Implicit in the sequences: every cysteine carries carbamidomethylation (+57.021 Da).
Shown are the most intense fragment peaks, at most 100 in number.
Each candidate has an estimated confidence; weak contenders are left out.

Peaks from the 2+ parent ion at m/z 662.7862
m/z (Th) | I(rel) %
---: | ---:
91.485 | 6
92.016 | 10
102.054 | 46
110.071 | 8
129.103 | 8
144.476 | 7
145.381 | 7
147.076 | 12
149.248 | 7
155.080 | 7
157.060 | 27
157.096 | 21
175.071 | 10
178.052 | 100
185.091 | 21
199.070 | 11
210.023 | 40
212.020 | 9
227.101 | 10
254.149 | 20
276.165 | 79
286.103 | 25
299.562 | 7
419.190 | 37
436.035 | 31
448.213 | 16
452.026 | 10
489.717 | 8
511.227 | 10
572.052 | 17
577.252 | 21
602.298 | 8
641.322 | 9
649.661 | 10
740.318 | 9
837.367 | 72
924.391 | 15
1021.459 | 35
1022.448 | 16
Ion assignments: 102.05 -> immonium E, 147.08 -> a2, 157.06 -> b2-18, 157.10 -> internal-PS-28, 175.07 -> b2, 185.09 -> internal-PS, 227.10 -> internal-EP, 276.17 -> y2, 286.10 -> b3-18, 419.19 -> y7^2, 448.21 -> y4, 511.23 -> y9^2, 577.25 -> y5, 740.32 -> y6, 837.37 -> y7, 924.39 -> y8, 1021.46 -> y9
Matches:
- SSEPSPYEGDTR, 99%
Theoretical neutral mass: 1323.5579 Da
Explained intensity: 57%
Bonds covered: 8 of 11
From protein: Tudor domain-containing protein 6 (Tdrd6, P61407)
Location: 814-825
Taxon: Mus musculus
Stretches of unproven order: G9-D10, T11-R12

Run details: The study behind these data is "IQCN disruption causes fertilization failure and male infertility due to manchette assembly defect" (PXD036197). Sampled organism(s): Mus musculus. Sample details: strain: C57BL/6J; material: testis; time: 8 weeks of age; extract: calmodulin immunoprecipitation eluate. The protein sample was treated with trypsin for digestion. MS instrument: Q Exactive HF. Fragments with a clear isotope pattern were recalculated as singly charged ions.